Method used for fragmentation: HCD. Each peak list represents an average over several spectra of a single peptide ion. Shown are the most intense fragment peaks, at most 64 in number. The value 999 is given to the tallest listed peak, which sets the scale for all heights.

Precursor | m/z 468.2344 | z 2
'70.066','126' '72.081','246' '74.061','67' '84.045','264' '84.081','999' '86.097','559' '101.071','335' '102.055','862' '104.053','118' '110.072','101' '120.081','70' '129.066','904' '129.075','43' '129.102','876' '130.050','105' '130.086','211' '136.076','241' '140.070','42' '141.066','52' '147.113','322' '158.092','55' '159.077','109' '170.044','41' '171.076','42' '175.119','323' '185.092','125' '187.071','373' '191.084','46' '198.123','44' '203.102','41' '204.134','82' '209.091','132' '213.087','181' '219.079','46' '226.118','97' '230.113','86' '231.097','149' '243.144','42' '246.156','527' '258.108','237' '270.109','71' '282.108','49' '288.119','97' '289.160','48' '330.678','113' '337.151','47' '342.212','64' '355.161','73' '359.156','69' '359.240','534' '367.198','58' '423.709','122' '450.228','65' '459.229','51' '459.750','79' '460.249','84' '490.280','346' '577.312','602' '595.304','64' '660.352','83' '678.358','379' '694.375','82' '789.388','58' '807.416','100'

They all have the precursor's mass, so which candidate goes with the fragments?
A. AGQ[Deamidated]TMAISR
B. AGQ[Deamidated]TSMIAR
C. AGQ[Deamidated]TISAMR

B, AGQ[Deamidated]TSMIAR. Matched b and y ions per candidate: 8 for A, 10 for B and 8 for C.

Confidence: 99%
Peak identities: 74.06: imm T; 86.10: imm L/I; 101.07: a2; 104.05: imm M; 129.07: b2; 158.09: y1-NH3; 159.08: int(GQ[Deamidated]-CO); 175.12: y1; 187.07: int(GQ[Deamidated]); 191.08: int(SM-CO); 203.10: int(Q[Deamidated]T-CO); 213.09: int(Q[Deamidated]T-H2O); 219.08: int(SM); 230.11: a3; 231.10: int(Q[Deamidated]T); 246.16: y2; 258.11: b3; 270.11: int(GQ[Deamidated]T-H2O); 288.12: int(GQ[Deamidated]T); 289.16: y5^2; 330.68: y6-H2O^2; 342.21: y3-NH3; 359.16: b4; 359.24: y3; 423.71: y8-H2O^2; 459.23: p-H2O^2; 490.28: y4; 577.31: y5; 660.35: y6-H2O; 678.36: y6; 789.39: y7-H2O